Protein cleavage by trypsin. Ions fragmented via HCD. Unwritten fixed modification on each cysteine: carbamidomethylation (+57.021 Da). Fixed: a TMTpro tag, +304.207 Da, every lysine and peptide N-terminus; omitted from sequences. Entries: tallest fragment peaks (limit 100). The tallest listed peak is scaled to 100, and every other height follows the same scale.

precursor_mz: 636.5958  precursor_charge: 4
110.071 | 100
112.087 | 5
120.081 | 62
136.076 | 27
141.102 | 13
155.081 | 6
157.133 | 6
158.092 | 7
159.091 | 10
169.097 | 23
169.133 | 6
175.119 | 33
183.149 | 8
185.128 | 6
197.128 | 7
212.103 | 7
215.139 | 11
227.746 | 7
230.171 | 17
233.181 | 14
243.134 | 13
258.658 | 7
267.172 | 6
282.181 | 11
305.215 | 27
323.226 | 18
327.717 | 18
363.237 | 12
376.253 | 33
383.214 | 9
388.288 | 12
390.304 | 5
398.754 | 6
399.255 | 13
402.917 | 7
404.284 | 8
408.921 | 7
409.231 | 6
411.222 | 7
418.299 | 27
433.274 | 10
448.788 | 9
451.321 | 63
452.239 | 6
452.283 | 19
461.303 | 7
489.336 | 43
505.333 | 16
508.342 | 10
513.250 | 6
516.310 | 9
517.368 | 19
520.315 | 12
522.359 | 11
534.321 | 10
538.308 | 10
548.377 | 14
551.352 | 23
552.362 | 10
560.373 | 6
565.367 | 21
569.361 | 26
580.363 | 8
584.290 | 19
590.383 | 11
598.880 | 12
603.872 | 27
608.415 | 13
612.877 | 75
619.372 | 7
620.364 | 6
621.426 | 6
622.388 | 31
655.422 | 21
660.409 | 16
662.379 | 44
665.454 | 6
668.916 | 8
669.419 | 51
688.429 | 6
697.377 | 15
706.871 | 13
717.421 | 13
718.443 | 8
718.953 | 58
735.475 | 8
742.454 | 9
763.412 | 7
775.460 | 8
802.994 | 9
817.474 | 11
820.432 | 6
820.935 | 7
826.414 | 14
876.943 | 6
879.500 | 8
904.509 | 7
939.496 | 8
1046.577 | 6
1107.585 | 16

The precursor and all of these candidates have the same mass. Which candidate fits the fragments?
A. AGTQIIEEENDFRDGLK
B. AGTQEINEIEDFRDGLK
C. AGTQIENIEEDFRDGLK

Candidate C.

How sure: 99%
Matched peaks:
* 112.087 = immonium R-NH3
* 120.081 = immonium F
* 305.215 = whole tag
* 376.253 = b(1)
* 433.274 = b(2)
* 451.321 = y(1)
* 516.310 = b(3)-H2O
* 520.315 = y(6)(2+)
* 534.321 = b(3)
* 621.426 = y(3)
* 662.379 = b(4)
* 706.871 = y(9)(2+)
* 718.443 = y(4)-H2O
* 763.412 = y(10)(2+)
* 775.460 = b(5)
* 820.432 = y(11)(2+)
* 820.935 = y(11)(2+) isotope
* 904.509 = b(6)